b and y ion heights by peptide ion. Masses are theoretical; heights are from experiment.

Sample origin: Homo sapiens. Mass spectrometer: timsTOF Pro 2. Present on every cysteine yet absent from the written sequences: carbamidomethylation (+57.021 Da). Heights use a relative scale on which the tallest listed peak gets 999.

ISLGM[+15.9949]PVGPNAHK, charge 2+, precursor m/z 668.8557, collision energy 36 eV
314.207 300 b3
355.209 343 y3
371.229 290 b4
469.252 144 y4
518.264 334 b5
566.305 341 y5
623.326 677 y6
714.385 434 b7
722.394 249 y7
819.447 999 y8
966.483 334 y9
1023.504 306 y10
1136.588 201 y11

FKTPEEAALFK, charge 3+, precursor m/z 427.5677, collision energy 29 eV
276.171 657 b2
294.181 819 y2
377.218 566 b3
407.265 955 y3
452.742 654 y8++
474.271 292 b4
478.302 999 y4
549.340 654 y5
567.314 103 y10++
603.314 368 b5
678.382 469 y6
732.356 289 b6
803.393 274 b7
807.425 298 y7
874.430 401 b8
904.477 477 y8
1005.525 430 y9

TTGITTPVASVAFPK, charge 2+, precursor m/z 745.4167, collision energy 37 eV
244.166 999 y2
260.124 477 b3
373.208 385 b4
391.234 605 y3
462.271 568 y4
474.256 564 b5
561.340 550 y5
575.304 481 b6
672.356 266 b7
719.409 298 y7
915.530 500 y9
1016.578 578 y10
1117.625 641 y11
1287.731 825 y13

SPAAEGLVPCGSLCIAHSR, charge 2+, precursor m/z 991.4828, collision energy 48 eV
256.129 420 b3
327.166 596 b4
399.210 465 y3
456.209 397 b5
470.247 329 y4
513.230 221 b6
583.331 280 y5
626.314 999 b7
725.383 615 b8
822.436 299 b9
982.466 410 b10
1160.530 303 y10
1257.583 241 y11
1356.651 488 y12
1469.735 325 y13
1512.719 241 b15

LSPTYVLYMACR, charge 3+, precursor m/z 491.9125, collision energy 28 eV
399.224 364 b4
406.187 419 y3
407.191 712 y6++
537.227 999 y4
661.356 179 b6
680.823 716 y11++
700.291 449 y5
774.440 547 b7
813.375 523 y6
937.503 287 b8

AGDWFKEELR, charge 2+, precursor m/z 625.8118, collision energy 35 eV
244.093 581 b3
288.203 748 y2
417.246 601 y3
430.172 513 b4
546.288 428 y4
577.241 387 b5
674.383 999 y5
705.336 330 b6
821.452 788 y6
963.421 380 b8
1007.531 387 y7
1076.505 333 b9
1122.558 282 y8

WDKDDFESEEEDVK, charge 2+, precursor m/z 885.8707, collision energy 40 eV
246.181 999 y2
302.114 159 b2
361.208 761 y3
430.208 660 b3
490.251 814 y4
545.235 745 b4
619.293 523 y5
660.262 830 b5
748.336 666 y6
807.331 592 b6
835.368 814 y7
936.373 624 b7
964.411 233 y8
1023.405 507 b8
1111.479 259 y9
1152.448 481 b9
1341.533 671 y11

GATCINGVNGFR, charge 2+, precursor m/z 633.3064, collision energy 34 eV
230.114 298 b3
322.187 66 y2
379.209 287 y3
390.144 367 b4
493.252 441 y4
503.228 255 b5
592.320 210 y5
617.271 454 b6
649.342 725 y6
674.293 114 b7
763.385 999 y7
773.361 433 b8
876.469 747 y8
944.425 330 b10
1036.499 215 y9
1137.547 58 y10

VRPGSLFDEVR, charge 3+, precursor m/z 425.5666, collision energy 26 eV
403.230 992 y3
410.251 501 b4
497.283 999 b5
518.257 982 y4
610.367 653 b6
665.325 969 y5
778.409 346 y6
865.441 474 y7
922.463 380 y8
1019.516 582 y9